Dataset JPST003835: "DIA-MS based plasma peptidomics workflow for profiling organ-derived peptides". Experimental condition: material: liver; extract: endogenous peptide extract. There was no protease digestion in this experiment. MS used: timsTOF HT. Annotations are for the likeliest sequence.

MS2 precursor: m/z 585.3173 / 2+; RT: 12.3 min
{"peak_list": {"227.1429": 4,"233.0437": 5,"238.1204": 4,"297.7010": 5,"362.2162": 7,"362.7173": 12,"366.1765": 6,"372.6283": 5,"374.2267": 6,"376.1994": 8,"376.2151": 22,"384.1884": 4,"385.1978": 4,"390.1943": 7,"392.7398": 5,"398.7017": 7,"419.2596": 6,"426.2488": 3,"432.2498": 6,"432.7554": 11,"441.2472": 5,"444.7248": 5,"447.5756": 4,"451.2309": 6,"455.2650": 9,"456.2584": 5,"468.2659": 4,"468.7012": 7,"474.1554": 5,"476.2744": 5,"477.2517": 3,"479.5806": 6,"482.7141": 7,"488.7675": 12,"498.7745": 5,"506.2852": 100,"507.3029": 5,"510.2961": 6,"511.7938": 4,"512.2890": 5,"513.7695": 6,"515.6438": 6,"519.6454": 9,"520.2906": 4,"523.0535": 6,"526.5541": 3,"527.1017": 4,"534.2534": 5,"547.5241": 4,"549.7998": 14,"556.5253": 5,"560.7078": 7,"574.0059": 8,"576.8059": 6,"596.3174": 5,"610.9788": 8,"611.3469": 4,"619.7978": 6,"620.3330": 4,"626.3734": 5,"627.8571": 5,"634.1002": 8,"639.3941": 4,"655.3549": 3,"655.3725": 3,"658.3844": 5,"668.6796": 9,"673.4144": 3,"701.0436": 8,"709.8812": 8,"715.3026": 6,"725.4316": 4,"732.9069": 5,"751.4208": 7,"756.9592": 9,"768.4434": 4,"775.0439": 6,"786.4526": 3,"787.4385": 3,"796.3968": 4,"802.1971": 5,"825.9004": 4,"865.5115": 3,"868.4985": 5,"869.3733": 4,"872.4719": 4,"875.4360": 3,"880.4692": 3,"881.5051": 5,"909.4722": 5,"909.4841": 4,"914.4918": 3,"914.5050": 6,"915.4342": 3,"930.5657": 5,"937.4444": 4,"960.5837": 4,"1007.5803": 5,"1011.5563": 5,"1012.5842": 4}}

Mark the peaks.
374.2267 [y3 +ILE], 658.3844 [y5 +RQ], 786.4526 [y6 +Q], 914.5050 [y7 +Q], 1011.5563 [y8 +P], 506.2852 [y8^2+], 549.7998 [y9^2+ +S], 384.1884 [b4], 796.3968 [b7 +QRQ], 398.7017 [b7^2+], 909.4841 [b8 +I], 511.7938 [b9^2+ +L], 768.4434 [y6-H2O], 238.1204 [b3-H2O], 366.1765 [b4-H2O], 390.1943 [b7-NH3^2+], 576.8059 [precursor-NH3^2+], 751.4208 [int PQQRQI]

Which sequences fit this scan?
ASPQQRQILE - 99%